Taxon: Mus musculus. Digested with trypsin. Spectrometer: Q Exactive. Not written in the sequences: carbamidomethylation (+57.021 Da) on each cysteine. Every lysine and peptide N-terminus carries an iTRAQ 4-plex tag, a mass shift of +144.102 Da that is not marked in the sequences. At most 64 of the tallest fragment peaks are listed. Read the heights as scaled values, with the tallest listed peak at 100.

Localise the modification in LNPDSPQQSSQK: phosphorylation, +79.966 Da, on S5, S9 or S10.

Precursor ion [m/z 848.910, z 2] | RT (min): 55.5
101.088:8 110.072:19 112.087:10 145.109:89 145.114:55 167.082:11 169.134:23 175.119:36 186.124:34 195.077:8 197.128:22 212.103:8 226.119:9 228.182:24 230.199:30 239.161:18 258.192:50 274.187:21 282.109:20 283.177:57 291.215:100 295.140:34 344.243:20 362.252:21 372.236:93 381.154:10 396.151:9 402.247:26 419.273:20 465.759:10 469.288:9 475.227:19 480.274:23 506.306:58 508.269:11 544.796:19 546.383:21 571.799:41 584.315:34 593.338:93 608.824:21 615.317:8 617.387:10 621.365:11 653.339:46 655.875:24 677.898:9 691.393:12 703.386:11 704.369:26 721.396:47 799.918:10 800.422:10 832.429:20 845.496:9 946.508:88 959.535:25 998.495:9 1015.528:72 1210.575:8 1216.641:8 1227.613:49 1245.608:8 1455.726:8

A fit to y4+ at 593.338, y5+ at 721.396 and y7+ at 946.508 is obtained with S5 and not with S9. Looking at y3+ at 506.306, y4+ at 593.338 and y7+ at 946.508, the match is with S5, not with S10. The site is S5, that is, LNPDS(+79.97)PQQSSQK.

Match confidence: 99%
Ions assigned:
- 291.215: y1+
- 419.273: y2+
- 506.306: y3+
- 593.338: y4+
- 721.396: y5+
- 946.508: y7+
- 258.192: b1+
- 372.236: b2+
- 469.288: b3+
- 584.315: b4+
- 274.187: y1-NH3+
- 402.247: y2-NH3+
- 703.386: y5-H2O+
- 704.369: y5-NH3+
- 832.429: y6-NH3+
- 1015.528: y8-H3PO4+
- 508.269: y8-H3PO4++
- 1227.613: y10-H3PO4+
- 653.339: b5-H3PO4+
- 230.199: a1+
- 344.243: a2+
- 799.918: precursor-H3PO4++
- 212.103: internal-NP
- 226.119: internal-PQ
- 145.109: intact tag
- 800.422: precursor-H3PO4++ isotope